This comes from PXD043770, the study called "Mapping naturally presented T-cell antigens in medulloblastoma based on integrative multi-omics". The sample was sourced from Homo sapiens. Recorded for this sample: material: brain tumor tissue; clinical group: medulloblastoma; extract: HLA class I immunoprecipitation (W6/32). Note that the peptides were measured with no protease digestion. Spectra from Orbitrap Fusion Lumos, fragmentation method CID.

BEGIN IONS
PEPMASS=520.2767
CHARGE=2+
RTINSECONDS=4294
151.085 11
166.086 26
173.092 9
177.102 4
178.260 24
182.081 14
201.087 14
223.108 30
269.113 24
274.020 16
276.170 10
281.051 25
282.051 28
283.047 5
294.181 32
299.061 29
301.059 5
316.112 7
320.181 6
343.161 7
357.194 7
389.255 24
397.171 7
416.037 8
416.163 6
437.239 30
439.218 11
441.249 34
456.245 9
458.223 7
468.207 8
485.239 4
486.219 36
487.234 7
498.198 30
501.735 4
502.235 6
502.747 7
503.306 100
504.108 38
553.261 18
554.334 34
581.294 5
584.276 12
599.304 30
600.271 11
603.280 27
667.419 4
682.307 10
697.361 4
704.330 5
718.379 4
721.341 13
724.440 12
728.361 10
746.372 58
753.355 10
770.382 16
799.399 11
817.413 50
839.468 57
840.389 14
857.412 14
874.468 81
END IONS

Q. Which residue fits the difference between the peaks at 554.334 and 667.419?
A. The difference is 113.085, which corresponds to leucine or isoleucine (L/I), residue mass 113.084.

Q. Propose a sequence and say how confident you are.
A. AEDGLLFKF
Confidence: 99%
Next best: none

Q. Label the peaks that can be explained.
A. [(166.086, "y1"), (173.092, "a2"), (201.087, "b2"), (276.170, "y2-18"), (294.181, "y2"), (316.112, "b3"), (389.255, "internal LFK"), (441.249, "y3"), (458.223, "a5"), (468.207, "b5-18"), (486.219, "b5"), (554.334, "y4"), (581.294, "b6-18"), (599.304, "b6"), (667.419, "y5"), (718.379, "a7"), (724.440, "y6"), (728.361, "b7-18"), (746.372, "b7"), (839.468, "y7"), (874.468, "b8")]
Probably mixed in: NEVIM[Oxidation]TIGF (2+, m/z 520.26): y2 223.108, b3 343.161, y4 437.239, b4 456.245, y5 584.276, b5 603.280, y6 697.361, b6 704.330, b7 817.413